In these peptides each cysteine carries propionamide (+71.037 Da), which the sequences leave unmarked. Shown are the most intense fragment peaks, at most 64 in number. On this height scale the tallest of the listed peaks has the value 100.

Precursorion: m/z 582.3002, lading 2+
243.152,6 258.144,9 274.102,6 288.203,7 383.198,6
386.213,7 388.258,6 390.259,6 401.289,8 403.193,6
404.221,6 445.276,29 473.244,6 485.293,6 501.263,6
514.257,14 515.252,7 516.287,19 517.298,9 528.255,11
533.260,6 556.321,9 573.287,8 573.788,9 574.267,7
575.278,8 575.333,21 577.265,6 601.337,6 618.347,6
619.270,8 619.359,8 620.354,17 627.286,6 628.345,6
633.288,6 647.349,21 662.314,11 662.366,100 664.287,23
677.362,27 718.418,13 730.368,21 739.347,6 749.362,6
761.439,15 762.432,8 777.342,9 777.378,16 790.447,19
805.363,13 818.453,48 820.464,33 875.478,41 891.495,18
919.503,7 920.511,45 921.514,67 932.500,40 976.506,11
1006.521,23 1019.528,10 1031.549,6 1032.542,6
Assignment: GSSGGGVSCIIR, almost certain, 99%
PTMs: only the fixed ones | Formula: C46H82N16O17S | Error: +8.1 ppm | Matched intensity: 32% | Protein match: Butyrophilin subfamily 3 member A3 (BTN3A3, O00478) | Protein positions: 212-223 | Organism: Homo sapiens | Order not fixed by the main ion series: G1-S2, I11-R12
Marked peaks:
243.152,6 [?] 258.144,9 [?] 274.102,6 [?] 288.203,7 [y2] 383.198,6 [?]
386.213,7 [?] 388.258,6 [?] 390.259,6 [?] 401.289,8 [y3] 403.193,6 [?]
404.221,6 [?] 445.276,29 [?] 473.244,6 [?] 485.293,6 [?] 501.263,6 [y10-H2O++]
514.257,14 [?] 515.252,7 [?] 516.287,19 [?] 517.298,9 [?] 528.255,11 [?]
533.260,6 [?] 556.321,9 [?] 573.287,8 [p-H2O++] 573.788,9 [p-NH3++] 574.267,7 [?]
575.278,8 [?] 575.333,21 [y4] 577.265,6 [?] 601.337,6 [?] 618.347,6 [?]
619.270,8 [?] 619.359,8 [?] 620.354,17 [?] 627.286,6 [?] 628.345,6 [?]
633.288,6 [?] 647.349,21 [?] 662.314,11 [?] 662.366,100 [y5] 664.287,23 [?]
677.362,27 [?] 718.418,13 [?] 730.368,21 [?] 739.347,6 [?] 749.362,6 [?]
761.439,15 [y6] 762.432,8 [?] 777.342,9 [?] 777.378,16 [?] 790.447,19 [?]
805.363,13 [?] 818.453,48 [y7] 820.464,33 [?] 875.478,41 [y8] 891.495,18 [?]
919.503,7 [?] 920.511,45 [?] 921.514,67 [?] 932.500,40 [y9] 976.506,11 [?]
1006.521,23 [?] 1019.528,10 [y10] 1031.549,6 [?] 1032.542,6 [?]

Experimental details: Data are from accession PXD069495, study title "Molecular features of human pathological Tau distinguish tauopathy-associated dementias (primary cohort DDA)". This one is from Homo sapiens. Conditions of this sample: material: cerebral cortex; clinical group: Alzheimer disease; extract: sarkosyl-insoluble fraction. The proteins had been digested by trypsin. Instrument: timsTOF Pro.